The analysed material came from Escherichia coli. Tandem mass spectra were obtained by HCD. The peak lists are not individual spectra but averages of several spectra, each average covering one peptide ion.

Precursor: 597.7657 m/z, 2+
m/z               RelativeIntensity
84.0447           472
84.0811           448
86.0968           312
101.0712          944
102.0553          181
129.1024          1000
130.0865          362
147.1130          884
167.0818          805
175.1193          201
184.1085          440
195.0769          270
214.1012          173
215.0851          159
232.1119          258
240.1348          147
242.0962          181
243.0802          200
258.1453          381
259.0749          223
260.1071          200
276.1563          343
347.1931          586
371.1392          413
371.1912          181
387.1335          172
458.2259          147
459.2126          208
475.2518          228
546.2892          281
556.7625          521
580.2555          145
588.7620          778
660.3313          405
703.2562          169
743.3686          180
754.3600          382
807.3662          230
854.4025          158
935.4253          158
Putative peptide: QMQM[Oxidation]NAQAEK
Reliability: very strong, 99%
Mods: oxidation on M4; Calculated monoisotopic mass: 1193.5169 Da; Explained intensity: 69%; Bond coverage: 8 of 9; Order not fixed by the main ion series: Q1-M2
Peak identities: 129.10 = y1-18, 101.07 = a1, 147.11 = y1, 588.76 = prec-18^2+, 347.19 = y3, 84.04 = immonium E-18, 84.08 = immonium K-17, 371.14 = b3-17, 660.33 = y6, 258.15 = y2-18, 130.09 = y1-17, 276.16 = y2, 546.29 = y5, 232.11 = a2, 807.37 = y7, 475.25 = y4, 459.21 = y8-18^2+, 260.11 = b2, 243.08 = b2-17, 102.06 = immonium E, 242.10 = b2-18, 743.37 = y7-64, 703.26 = b6-17, 935.43 = y8, 458.23 = y4-17